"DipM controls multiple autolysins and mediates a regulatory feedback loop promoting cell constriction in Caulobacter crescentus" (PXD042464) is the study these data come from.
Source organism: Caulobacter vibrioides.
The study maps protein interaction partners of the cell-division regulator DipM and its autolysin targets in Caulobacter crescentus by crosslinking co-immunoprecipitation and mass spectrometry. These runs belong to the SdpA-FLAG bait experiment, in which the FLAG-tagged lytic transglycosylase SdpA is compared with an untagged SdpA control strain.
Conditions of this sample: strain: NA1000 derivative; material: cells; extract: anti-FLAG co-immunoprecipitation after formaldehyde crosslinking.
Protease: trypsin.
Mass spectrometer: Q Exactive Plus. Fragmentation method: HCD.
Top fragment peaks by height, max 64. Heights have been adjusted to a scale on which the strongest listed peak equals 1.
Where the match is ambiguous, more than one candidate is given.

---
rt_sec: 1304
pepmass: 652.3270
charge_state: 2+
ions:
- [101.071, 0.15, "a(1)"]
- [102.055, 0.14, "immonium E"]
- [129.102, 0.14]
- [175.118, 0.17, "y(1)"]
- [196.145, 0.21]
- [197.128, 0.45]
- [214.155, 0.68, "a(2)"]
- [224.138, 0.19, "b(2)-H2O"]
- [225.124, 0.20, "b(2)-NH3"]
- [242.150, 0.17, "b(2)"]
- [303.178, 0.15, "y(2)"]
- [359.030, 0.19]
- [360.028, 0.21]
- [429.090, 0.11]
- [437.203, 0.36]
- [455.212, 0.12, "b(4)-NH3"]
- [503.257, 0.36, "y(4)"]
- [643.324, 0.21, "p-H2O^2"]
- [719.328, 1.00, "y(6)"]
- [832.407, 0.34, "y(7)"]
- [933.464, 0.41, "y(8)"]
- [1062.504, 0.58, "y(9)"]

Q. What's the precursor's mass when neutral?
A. With 1.00728 as the proton mass, (m/z − 1.00728) × 2 = 1302.639 Da.

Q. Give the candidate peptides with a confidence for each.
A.
  QLETITDAEQR (99%)

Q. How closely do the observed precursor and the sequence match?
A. The theoretical m/z is 652.3281, which gives an error of -1.6 ppm.

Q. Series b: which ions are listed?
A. b2.

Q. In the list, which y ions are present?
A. y1, y2, y4, y6, y7, y8 and y9.